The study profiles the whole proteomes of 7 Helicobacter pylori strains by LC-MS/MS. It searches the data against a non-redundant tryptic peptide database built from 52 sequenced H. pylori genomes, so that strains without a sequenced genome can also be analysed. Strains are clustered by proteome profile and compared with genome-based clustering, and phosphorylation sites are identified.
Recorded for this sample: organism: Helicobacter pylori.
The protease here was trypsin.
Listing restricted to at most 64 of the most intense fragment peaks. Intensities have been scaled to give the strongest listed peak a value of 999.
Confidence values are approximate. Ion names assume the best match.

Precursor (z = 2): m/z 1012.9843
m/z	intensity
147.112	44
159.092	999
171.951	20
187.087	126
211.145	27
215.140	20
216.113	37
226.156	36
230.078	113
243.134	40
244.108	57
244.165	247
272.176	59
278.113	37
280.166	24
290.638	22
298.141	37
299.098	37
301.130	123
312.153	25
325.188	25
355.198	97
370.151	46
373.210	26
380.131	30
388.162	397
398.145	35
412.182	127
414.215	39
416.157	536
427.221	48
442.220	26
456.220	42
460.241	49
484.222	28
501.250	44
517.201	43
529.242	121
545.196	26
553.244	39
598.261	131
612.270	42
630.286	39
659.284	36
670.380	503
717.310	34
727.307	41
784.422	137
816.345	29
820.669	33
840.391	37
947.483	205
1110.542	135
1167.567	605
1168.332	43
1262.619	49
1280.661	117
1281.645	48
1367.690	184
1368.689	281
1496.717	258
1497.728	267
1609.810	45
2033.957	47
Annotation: y1 = 147.112, Imm-W = 159.092, int(PL) = 211.145, int(IE-CO) = 215.140, int(GW-CO) = 216.113, y2-H2O = 226.156, b3 = 230.078, int(IE) = 243.134, int(GW) = 244.108, y2 = 244.165, int(YN) = 278.113, int(GGW) = 301.130, int(NPL) = 325.188, y3-H2O = 355.198, y3 = 373.210, a4 = 388.162, b4-H2O = 398.145, int(GGWI) = 414.215, b4 = 416.157, int(PLSE) = 427.221, y4 = 460.241, b5 = 529.242, y6 = 670.380, b7-H2O = 727.307, y7 = 784.422, b8-H2O = 840.391, y8 = 947.483, y9 = 1110.542, y10 = 1167.567, y11 = 1280.661, y12 = 1367.690, y12 13C = 1368.689, y13 = 1496.717, y13 13C = 1497.728, y14 = 1609.810
Top hit: DGGWIESIGYYNPLSEPK (99%)
Mods: none; Chemical formula: C93H133N21O30; Theoretical neutral mass: 2023.9527 Da; Precursor mass error: +0.7 ppm; Bond coverage: 14 of 17; Protein match: Small ribosomal subunit protein bS16 (rpsP, P56023); Protein's organism: Helicobacter pylori; Precursor neutral mass: 2023.954 Da; Order taken from the database: D1-G3, P13-L14